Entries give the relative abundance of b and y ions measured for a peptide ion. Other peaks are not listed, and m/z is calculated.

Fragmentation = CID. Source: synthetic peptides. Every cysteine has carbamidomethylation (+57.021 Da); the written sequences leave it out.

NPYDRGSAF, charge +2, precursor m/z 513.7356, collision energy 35
166.09 17.0 <y1>
212.10 4.8 <b2>
237.12 13.4 <y2>
269.14 0.1 <y5++>
324.16 0.7 <y3>
326.66 0.1 <y6++>
352.16 0.1 <b6++>
375.17 8.7 <b3>
381.18 2.1 <y4>
395.68 2.7 <b7++>
408.19 29.1 <y7++>
431.20 27.0 <b8++>
456.71 100.0 <y8++>
490.19 4.1 <b4>
537.28 4.9 <y5>
646.29 3.6 <b5>
652.30 23.3 <y6>
703.32 1.4 <b6>
790.35 9.0 <b7>
815.37 22.5 <y7>
861.38 18.0 <b8>
912.42 1.6 <y8>

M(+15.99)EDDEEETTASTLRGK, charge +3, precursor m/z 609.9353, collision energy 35
204.13 1.4 <y2>
237.16 0.7 <y4++>
277.09 3.6 <b2>
287.69 1.0 <y5++>
331.20 2.9 <y6++>
360.24 2.0 <y3>
366.72 3.9 <y7++>
392.11 3.2 <b3>
417.25 2.9 <y8++>
467.77 11.6 <y9++>
473.32 4.4 <y4>
507.14 2.4 <b4>
532.29 14.9 <y10++>
574.37 15.1 <y5>
596.81 27.1 <y11++>
636.18 2.1 <b5>
661.33 26.7 <y12++>
661.40 26.7 <y6>
718.85 30.0 <y13++>
732.44 8.1 <y7>
765.22 3.1 <b6>
776.36 100.0 <y14++>
812.84 1.4 <b14++>
833.48 4.3 <y8>
840.88 21.6 <y15++>
841.35 21.6 <b15++>
894.27 2.6 <b7>
934.53 1.6 <y9>
995.31 0.6 <b8>
1063.57 0.2 <y10>
1096.36 0.2 <b9>
1167.40 0.4 <b10>
1192.62 0.2 <y11>
1321.66 0.1 <y12>
1436.69 0.1 <y13>

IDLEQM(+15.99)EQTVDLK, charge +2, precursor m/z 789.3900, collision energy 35
229.12 2.5 <b2>
260.20 29.8 <y2>
342.20 7.9 <b3>
352.20 0.2 <y6++>
375.22 80.0 <y3>
471.24 17.8 <b4>
474.29 23.9 <y4>
490.24 1.2 <y8++>
554.27 18.6 <y9++>
575.34 64.2 <y5>
599.30 15.1 <b5>
618.79 7.6 <y10++>
675.33 100.0 <y11++>
703.40 28.9 <y6>
732.85 16.3 <y12++>
746.34 17.4 <b6>
832.44 49.1 <y7>
875.38 15.8 <b7>
979.48 65.9 <y8>
1003.44 29.0 <b8>
1104.49 13.6 <b9>
1107.54 67.8 <y9>
1203.56 46.0 <b10>
1236.58 32.1 <y10>
1318.58 30.5 <b11>
1349.66 4.9 <y11>
1431.67 15.2 <b12>
1464.69 1.6 <y12>

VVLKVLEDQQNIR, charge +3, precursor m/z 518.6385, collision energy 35
175.12 1.6 <y1>
199.14 9.9 <b2>
201.63 0.1 <y3++>
265.66 0.6 <y4++>
270.20 0.1 <b5++>
288.20 1.6 <y2>
312.23 1.4 <b3>
326.74 0.2 <b6++>
329.69 1.1 <y5++>
387.20 4.8 <y6++>
391.26 1.4 <b7++>
402.25 6.9 <y3>
440.32 0.5 <b4>
448.78 1.9 <b8++>
451.72 6.1 <y7++>
508.26 1.3 <y8++>
512.81 0.6 <b9++>
530.30 8.2 <y4>
539.39 0.8 <b5>
557.80 1.3 <y9++>
576.83 4.3 <b10++>
621.84 4.8 <y10++>
633.86 1.8 <b11++>
652.48 6.4 <b6>
658.36 1.8 <y5>
678.39 100.0 <y11++>
690.40 2.5 <b12++>
727.92 7.2 <y12++>
773.39 1.7 <y6>
781.52 3.9 <b7>
896.55 1.5 <b8>
902.43 0.3 <y7>
1015.52 0.1 <y8>
1024.60 0.7 <b9>
1114.59 0.1 <y9>
1152.66 0.1 <b10>
1266.71 0.1 <b11>

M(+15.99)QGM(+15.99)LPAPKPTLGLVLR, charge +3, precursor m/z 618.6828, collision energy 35
175.12 0.3 <y1>
194.14 0.1 <y3++>
276.10 5.9 <b2>
279.19 1.9 <y5++>
288.20 1.0 <y2>
333.12 1.6 <b3>
386.26 0.6 <y7++>
387.27 2.1 <y3>
434.78 9.0 <y8++>
480.16 3.8 <b4>
498.83 1.9 <y9++>
500.36 2.5 <y4>
542.27 2.7 <b10++>
547.36 13.5 <y10++>
557.38 10.9 <y5>
582.88 6.8 <y11++>
593.24 9.9 <b5>
631.40 59.0 <y12++>
670.46 5.1 <y6>
687.95 7.2 <y13++>
690.29 3.3 <b6>
734.39 1.9 <b14++>
761.33 22.6 <b7>
761.46 22.6 <y14++>
771.51 3.7 <y7>
783.92 3.9 <b15++>
789.97 100.0 <y15++>
840.46 2.7 <b16++>
854.00 8.7 <y16++>
858.38 1.1 <b8>
868.56 29.5 <y8>
986.48 1.5 <b9>
996.66 1.0 <y9>
1083.53 0.2 <b10>
1093.71 2.0 <y10>
1164.75 0.2 <y11>
1184.58 0.1 <b11>
1261.80 0.5 <y12>
1374.88 0.1 <y13>